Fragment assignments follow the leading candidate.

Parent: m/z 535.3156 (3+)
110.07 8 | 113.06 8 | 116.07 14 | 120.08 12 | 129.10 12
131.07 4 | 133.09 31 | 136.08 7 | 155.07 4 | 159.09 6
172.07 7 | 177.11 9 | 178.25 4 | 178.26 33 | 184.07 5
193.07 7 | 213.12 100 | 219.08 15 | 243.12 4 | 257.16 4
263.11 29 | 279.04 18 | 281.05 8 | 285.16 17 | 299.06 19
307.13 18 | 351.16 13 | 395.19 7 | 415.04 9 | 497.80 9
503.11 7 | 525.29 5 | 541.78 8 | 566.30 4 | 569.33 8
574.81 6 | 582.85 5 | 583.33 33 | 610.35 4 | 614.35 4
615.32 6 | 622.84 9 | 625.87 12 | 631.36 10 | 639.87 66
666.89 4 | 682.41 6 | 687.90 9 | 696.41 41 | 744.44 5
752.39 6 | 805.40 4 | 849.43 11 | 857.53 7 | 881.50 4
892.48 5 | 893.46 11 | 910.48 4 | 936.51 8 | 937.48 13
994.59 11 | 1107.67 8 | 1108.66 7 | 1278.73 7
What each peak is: 116.07 is y_1; 213.12 is y_2; 172.07 is b_2; 285.16 is b_3; 910.48 is b_8; 583.33 is b_10²⁺; 1278.73 is b_11; 639.87 is b_11²⁺; 696.41 is b_12²⁺; 893.46 is b_8-NH3; 525.29 is b_9-NH3²⁺; 574.81 is b_10-NH3²⁺; 631.36 is b_11-NH3²⁺; 687.90 is b_12-NH3²⁺; 257.16 is a_3; 110.07 is imm(H); 120.08 is imm(F)
Rank 1: NGILHFIDRVLLPP
Assignment confidence: 0.99
Modified residues: none
Monoisotopic mass: 1602.9246 Da
Precursor mass error: +0.2 ppm
Matched intensity: 44%
Backbone bonds with an ion: 7 of 13
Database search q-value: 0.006
Protein match: Stabilin-1 (STAB1, Q9NY15)
Location: 1698-1711
Species: Homo sapiens
Neutral mass: 1602.925 Da

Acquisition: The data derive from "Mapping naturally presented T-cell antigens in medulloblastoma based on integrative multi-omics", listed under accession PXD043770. Sample from Homo sapiens. Sample details: material: brain tumor tissue; clinical group: medulloblastoma; extract: HLA class II immunoprecipitation (Tü39 and L243). The peptides under study were measured in the absence of a protease digestion step. Recorded with HCD fragmentation (instrument: Orbitrap Fusion Lumos).